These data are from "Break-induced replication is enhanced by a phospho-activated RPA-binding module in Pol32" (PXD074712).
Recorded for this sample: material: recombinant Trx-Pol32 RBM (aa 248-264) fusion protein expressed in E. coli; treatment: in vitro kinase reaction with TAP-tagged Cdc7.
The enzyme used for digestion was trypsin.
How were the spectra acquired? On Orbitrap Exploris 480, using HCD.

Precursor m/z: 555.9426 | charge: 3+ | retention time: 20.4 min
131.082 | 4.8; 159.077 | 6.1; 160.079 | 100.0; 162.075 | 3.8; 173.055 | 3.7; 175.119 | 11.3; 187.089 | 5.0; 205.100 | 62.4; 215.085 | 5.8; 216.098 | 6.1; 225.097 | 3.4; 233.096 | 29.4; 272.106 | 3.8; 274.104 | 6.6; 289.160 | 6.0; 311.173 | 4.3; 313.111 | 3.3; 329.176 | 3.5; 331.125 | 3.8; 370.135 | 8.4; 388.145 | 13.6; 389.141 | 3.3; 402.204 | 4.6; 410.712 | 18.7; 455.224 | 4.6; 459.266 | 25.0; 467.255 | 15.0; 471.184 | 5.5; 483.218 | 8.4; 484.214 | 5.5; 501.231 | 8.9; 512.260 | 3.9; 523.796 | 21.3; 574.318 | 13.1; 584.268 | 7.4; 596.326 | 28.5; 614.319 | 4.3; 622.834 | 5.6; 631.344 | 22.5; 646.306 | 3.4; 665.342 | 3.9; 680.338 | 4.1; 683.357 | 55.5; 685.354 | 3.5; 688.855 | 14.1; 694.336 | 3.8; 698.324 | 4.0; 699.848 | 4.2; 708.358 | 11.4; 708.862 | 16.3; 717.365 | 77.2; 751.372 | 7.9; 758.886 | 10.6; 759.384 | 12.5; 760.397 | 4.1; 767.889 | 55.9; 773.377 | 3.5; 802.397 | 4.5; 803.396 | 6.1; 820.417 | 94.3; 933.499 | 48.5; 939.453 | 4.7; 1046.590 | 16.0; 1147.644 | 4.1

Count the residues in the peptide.
15 amino acid residues.

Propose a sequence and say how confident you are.
MTGDNTLIHSHGINR (firm)

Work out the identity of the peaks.
131.082  int(TG-CO)
159.077  int(TG)
173.055  int(GD)
175.119  y(1)
205.100  a(2)
215.085  b(2)-H2O
216.098  int(NT)
225.097  int(HS)
233.096  b(2)
272.106  b(3)-H2O
274.104  int(TGD)
289.160  y(2)
331.125  int(DNT)
388.145  int(TGDN)
410.712  y(7)(2+)
459.266  y(4)
467.255  y(8)(2+)
512.260  y(14)(3+)
523.796  y(9)(2+)
574.318  y(10)(2+)
596.326  y(5)
622.834  y(11)-NH3(2+)
631.344  y(11)(2+)
665.342  y(6)-H2O
683.357  y(6)
688.855  y(12)(2+)
708.358  y(13)-H2O(2+)
708.862  y(13)-H2O(2+)+i
717.365  y(13)(2+)
758.886  y(14)-H2O(2+)
759.384  y(14)-NH3(2+)
767.889  y(14)(2+)
803.396  y(7)-NH3
820.417  y(7)
933.499  y(8)
1046.590  y(9)